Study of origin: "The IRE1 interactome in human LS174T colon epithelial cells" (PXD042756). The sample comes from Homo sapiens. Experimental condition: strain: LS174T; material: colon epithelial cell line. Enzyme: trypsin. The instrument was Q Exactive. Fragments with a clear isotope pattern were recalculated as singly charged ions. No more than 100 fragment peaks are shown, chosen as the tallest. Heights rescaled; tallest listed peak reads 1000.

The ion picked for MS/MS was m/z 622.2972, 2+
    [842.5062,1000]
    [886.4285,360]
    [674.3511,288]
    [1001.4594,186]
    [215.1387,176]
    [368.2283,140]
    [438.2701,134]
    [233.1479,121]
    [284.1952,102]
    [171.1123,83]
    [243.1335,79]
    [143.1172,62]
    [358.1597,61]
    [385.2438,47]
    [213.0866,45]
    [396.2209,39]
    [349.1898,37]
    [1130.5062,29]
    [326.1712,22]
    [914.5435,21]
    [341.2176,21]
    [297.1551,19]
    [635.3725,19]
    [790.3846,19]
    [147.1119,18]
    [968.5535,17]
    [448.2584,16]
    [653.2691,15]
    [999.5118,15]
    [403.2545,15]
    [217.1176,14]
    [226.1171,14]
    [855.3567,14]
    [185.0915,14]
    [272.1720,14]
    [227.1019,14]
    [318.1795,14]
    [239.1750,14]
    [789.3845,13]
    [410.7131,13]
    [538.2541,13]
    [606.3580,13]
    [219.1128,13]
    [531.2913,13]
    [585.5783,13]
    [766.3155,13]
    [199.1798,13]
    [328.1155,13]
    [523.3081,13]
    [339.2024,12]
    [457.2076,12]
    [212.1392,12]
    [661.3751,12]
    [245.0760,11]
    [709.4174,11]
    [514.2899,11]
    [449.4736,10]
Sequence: IEDPDPEVMAK
Confidence in the match: 99%
Chemical formula: C53H86N12O20S; Calculated monoisotopic mass: 1242.5802 Da; Error: -0.3 ppm; Explained intensity: 37%; Bonds covered: 8 of 10; Organism: Homo sapiens; Residues whose order the peaks leave open: P6-E7, M9-A10
Fragment assignments: 147.1119 y1, 215.1387 a2, 243.1335 b2, 326.1712 int(PEV), 328.1155 int(DPD), 349.1898 y3, 358.1597 b3, 448.2584 y4, 457.2076 int(PEVM), 674.3511 y6, 789.3845 y7, 886.4285 y8, 1001.4594 y9, 1130.5062 y10